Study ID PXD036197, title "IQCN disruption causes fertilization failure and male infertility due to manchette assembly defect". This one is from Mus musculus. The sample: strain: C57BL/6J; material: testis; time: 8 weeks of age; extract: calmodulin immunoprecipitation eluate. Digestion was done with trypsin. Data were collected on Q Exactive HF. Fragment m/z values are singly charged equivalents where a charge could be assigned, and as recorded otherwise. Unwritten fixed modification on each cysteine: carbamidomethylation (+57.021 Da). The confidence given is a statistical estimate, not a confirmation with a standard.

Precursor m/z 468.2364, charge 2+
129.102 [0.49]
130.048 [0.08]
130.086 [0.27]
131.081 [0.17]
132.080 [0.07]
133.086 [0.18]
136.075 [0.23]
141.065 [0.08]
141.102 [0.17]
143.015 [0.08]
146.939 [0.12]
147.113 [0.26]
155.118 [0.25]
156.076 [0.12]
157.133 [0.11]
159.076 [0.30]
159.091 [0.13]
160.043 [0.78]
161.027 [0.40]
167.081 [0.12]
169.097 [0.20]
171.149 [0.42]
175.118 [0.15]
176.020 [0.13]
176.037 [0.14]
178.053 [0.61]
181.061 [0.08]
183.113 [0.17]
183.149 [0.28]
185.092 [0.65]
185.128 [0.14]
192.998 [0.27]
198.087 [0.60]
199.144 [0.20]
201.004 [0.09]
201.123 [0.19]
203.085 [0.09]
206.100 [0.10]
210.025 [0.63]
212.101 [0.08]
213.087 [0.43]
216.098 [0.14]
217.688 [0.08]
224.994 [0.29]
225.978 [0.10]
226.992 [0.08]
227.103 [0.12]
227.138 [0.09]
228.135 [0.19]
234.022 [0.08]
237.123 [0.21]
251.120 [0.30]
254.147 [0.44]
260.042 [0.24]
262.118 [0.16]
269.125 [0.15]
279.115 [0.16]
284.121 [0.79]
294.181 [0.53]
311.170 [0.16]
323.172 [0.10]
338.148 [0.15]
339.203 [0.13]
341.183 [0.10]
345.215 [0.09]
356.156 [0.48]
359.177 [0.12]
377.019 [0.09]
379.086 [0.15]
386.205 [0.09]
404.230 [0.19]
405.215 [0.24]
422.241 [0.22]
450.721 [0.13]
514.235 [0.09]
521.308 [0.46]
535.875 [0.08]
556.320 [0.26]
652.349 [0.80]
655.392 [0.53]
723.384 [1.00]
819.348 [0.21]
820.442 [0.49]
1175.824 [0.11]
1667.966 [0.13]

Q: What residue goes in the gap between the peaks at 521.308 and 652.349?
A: The spacing of 131.041 matches methionine (M), whose residue mass is 131.040.

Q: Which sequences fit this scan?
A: DPAMVQFK
Assignment confidence: 99%

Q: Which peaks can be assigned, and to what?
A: y1-H2O (129.102), y1-NH3 (130.086), y1 (147.113), a2 (185.092), b2 (213.087), b3 (284.121), y2 (294.181), internal MVQ (359.177), y3-H2O (404.230), y3-NH3 (405.215), y3 (422.241), b5 (514.235), y4 (521.308), y5 (652.349), y6 (723.384), y7 (820.442)

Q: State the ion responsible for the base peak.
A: m/z 723.384 is assigned as y6, that is, the last 6 residues (AMVQFK), charge 1+.

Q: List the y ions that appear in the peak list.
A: y1, y2, y3, y4, y5, y6 and y7.